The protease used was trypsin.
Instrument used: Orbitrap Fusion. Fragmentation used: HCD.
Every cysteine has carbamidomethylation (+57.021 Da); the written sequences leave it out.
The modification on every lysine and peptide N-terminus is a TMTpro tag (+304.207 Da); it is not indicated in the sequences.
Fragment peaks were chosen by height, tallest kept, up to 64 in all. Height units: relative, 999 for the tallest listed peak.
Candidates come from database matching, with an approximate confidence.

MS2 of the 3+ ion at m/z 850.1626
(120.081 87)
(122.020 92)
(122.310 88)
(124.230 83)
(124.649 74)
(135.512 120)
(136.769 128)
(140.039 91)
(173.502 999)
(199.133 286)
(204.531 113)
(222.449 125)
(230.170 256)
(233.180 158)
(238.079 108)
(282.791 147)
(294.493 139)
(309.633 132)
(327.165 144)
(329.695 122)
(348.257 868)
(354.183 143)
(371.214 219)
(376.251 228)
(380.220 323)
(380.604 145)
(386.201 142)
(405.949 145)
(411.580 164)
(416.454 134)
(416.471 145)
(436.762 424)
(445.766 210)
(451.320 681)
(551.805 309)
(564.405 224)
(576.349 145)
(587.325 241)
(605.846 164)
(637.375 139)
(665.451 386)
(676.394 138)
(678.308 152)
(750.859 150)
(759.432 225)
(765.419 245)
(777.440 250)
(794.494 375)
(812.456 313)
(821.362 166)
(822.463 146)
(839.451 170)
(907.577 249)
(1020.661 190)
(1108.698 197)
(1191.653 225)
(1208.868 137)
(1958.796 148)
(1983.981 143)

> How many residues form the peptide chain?
It has 18 residues.

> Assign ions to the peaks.
451.320 y1 | 564.405 y2 | 665.451 y3 | 794.494 y4 | 907.577 y5 | 1020.661 y6 | 376.251 b1 | 676.394 b4 | 777.440 b5 | 1191.653 b9 | 759.432 b5-H2O | 812.456 b13-H2O++ | 348.257 a1

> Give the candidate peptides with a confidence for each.
* AAQTTIETAIHSLIETLK [high]

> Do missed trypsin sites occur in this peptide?
No, none.

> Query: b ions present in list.
b1, b4, b5 and b9.